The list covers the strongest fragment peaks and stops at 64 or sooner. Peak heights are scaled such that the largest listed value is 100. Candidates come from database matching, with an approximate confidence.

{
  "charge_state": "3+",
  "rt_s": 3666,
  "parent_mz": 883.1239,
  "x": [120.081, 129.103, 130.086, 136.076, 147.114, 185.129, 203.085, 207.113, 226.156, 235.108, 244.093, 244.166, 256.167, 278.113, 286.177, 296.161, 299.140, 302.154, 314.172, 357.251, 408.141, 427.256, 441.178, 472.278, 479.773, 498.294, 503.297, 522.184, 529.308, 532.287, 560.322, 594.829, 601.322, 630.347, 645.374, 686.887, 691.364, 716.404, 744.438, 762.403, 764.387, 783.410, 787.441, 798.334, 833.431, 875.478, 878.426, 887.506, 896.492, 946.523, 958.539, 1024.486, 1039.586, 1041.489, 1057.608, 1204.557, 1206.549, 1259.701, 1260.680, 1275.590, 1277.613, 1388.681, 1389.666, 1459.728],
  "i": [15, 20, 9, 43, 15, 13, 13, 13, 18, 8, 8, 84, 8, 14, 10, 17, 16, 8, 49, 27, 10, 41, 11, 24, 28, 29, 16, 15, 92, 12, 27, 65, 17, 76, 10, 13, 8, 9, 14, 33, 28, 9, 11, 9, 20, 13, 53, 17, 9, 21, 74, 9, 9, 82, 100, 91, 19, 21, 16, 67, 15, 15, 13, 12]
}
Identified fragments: [(147.114, "y1"), (244.166, "y2"), (357.251, "y3"), (472.278, "y4"), (601.322, "y5"), (764.387, "y6"), (878.426, "y7"), (1041.489, "y8"), (1204.557, "y9"), (1275.590, "y10"), (1388.681, "y11"), (1459.728, "y12"), (314.172, "b3"), (427.256, "b4"), (498.294, "b5"), (887.506, "b9"), (958.539, "b10"), (479.773, "b10 2+"), (1057.608, "b11"), (529.308, "b11 2+"), (594.829, "b12 2+"), (630.347, "b13 2+"), (686.887, "b14 2+"), (129.103, "y1-H2O"), (130.086, "y1-NH3"), (226.156, "y2-H2O"), (296.161, "b3-H2O"), (286.177, "a3"), (185.129, "int LA"), (203.085, "int MA"), (207.113, "int AY-CO"), (235.108, "int AY"), (256.167, "int ALA"), (278.113, "int YN"), (302.154, "int AVM"), (408.141, "int YED"), (441.178, "int YYN"), (522.184, "int NYED"), (120.081, "Imm-F"), (136.076, "Imm-Y")]
Putative peptide: [Acetyl]-ASLLAGKGFAVMALAYYNYEDLPK
Est. probability: 0.99
Other candidates: none
Elemental formula: C124H187N27O35S
Monoisotopic mass: 2646.3404 Da
Mass error: +3.6 ppm
Cleavages seen: 18 of 23

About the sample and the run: The sample was prepared from Homo sapiens. Digestion of the proteins employed trypsin. Fragmented using HCD.